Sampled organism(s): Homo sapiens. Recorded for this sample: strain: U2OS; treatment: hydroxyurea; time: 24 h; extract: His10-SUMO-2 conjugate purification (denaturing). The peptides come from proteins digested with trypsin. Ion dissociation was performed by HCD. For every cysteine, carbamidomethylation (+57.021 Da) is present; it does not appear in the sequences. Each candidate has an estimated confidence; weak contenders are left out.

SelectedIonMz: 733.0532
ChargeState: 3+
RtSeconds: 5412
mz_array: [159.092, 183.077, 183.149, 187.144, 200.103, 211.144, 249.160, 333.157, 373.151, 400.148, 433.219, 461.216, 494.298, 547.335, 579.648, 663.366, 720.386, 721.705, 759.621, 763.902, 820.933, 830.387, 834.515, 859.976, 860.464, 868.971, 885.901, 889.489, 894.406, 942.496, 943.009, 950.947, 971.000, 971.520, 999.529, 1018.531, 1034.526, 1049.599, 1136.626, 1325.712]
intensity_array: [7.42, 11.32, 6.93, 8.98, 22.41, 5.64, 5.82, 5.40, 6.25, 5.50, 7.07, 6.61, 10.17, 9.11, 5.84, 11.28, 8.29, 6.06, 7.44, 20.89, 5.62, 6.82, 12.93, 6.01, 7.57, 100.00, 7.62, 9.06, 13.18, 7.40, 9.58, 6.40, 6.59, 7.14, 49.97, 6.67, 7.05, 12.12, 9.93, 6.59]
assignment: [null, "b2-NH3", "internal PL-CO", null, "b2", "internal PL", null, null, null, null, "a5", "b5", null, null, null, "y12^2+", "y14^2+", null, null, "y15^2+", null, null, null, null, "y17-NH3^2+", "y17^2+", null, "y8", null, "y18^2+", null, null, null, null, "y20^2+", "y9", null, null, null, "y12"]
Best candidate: AQGGFPLSGGPPLEGVGPFREK
Estimated probability: 90%
Modifications: none
Theoretical neutral mass: 2196.1328 Da
Species: Homo sapiens
Neutral mass: 2196.138 Da
Residues the ladder does not order: A1-Q2, P6-L7, P11-L13, G15-K22